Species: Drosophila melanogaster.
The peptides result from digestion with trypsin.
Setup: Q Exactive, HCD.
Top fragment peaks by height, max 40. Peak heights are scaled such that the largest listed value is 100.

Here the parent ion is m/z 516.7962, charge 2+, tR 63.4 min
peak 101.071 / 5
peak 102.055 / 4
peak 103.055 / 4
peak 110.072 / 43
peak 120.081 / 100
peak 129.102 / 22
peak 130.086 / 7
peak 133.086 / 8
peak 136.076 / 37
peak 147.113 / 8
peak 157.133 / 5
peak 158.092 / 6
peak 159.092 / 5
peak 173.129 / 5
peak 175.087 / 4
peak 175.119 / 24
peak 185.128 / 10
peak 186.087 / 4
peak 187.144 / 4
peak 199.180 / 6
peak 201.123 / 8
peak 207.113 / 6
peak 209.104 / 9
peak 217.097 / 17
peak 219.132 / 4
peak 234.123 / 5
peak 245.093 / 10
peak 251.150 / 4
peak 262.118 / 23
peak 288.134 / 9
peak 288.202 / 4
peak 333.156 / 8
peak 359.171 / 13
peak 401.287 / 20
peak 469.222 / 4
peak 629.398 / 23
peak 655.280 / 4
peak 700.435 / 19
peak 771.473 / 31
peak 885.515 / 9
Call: FNAALDLLR
How sure: 99%
Modified residues: none
Monoisotopic mass: 1031.5764 Da
Bonds covered: 7 of 8
Protein's organism: Drosophila melanogaster
Precursor neutral mass: 1031.578 Da
Matched peaks: y1 (175.119), y2 (288.202), y3 (401.287), y5 (629.398), y6 (700.435), y7 (771.473), y8 (885.515), b2 (262.118), b3 (333.156), y1-NH3 (158.092), b2-NH3 (245.093), a2 (234.123), AL-CO internal (157.133), AL internal (185.128), NA internal (186.087), imm. F (120.081)